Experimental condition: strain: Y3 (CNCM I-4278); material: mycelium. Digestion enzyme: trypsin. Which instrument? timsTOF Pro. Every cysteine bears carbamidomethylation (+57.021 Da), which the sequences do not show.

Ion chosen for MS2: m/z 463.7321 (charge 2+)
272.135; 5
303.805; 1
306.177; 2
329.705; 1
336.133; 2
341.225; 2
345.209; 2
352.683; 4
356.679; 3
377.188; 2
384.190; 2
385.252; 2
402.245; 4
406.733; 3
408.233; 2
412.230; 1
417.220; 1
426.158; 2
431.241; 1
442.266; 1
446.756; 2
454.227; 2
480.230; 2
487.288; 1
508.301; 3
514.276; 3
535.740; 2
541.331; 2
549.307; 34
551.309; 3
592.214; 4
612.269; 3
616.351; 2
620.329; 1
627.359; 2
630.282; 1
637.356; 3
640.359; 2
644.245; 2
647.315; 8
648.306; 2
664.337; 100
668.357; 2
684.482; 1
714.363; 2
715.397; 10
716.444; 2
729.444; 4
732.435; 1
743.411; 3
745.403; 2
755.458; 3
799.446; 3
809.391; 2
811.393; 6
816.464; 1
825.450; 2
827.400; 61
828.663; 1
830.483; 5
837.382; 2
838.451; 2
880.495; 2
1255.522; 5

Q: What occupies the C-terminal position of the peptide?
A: The residue is arginine (R).

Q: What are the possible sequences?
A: VYDFINR
How sure: 98%

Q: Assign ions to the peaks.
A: y3 +INR (402.245), y4 +F (549.307), y5 +D (664.337), y6 +Y (827.400), y2-NH3 (272.135), y5-NH3 (647.315), y6-H2O (809.391)

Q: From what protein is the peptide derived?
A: Succinylglutamate desuccinylase/Aspartoacylase catalytic domain-containing protein (PDIGIT_LOCUS9555, A0A9W4XPX7), residues 262 to 268.

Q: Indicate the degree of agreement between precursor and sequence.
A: Against the calculated m/z of 463.7402, the error is -17.4 ppm.